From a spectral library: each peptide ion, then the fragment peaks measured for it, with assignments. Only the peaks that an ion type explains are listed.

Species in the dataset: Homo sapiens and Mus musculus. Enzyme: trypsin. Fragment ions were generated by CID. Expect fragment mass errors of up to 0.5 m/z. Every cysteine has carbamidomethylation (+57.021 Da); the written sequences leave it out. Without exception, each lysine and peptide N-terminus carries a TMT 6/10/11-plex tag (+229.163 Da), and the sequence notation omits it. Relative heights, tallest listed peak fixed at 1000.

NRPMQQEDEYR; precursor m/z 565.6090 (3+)
| 760.80 | 65 | b10²⁺,
| 711.13 | 58 | y5,
| 679.38 | 1000 | b9²⁺,
| 614.94 | 672 | b8²⁺,
| 582.02 | 24 | y4,
| 557.44 | 69 | b7²⁺,
| 483.20 | 25 | b2-NH3,
| 466.99 | 117 | y3,
| 449.13 | 23 | y3-H2O,
| 338.01 | 442 | y2
Estimated confidence: almost certain

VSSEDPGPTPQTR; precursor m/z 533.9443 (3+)
| 902.23 | 60 | b7 M+1,
| 901.30 | 98 | b7,
| 757.28 | 19 | y7 M+1,
| 756.35 | 50 | y7,
| 748.28 | 250 | b5 M+1,
| 747.22 | 458 | b5,
| 700.36 | 93 | y6 M+1,
| 699.24 | 164 | y6,
| 633.39 | 15 | b4 M+1,
| 632.20 | 36 | b4,
| 550.43 | 84 | b9²⁺,
| 528.07 | 1000 | parent-H2O³⁺,
| 501.13 | 102 | y4,
| 485.07 | 99 | y9²⁺ or b3-H2O,
| 451.27 | 256 | b7²⁺,
| 427.44 | 901 | y8²⁺,
| 422.76 | 71 | b6²⁺,
| 350.29 | 335 | y6²⁺
Estimated confidence: almost certain

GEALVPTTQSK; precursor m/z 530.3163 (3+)
| 700.38 | 133 | b5 M+1,
| 699.32 | 506 | b5,
| 607.53 | 270 | b10²⁺,
| 600.38 | 55 | b4,
| 591.27 | 75 | y3,
| 563.63 | 111 | b9²⁺,
| 524.29 | 1000 | parent-H2O³⁺,
| 463.17 | 175 | y2,
| 445.86 | 578 | y6²⁺,
| 436.91 | 209 | y6-H2O²⁺,
| 376.33 | 217 | y1
Estimated confidence: almost certain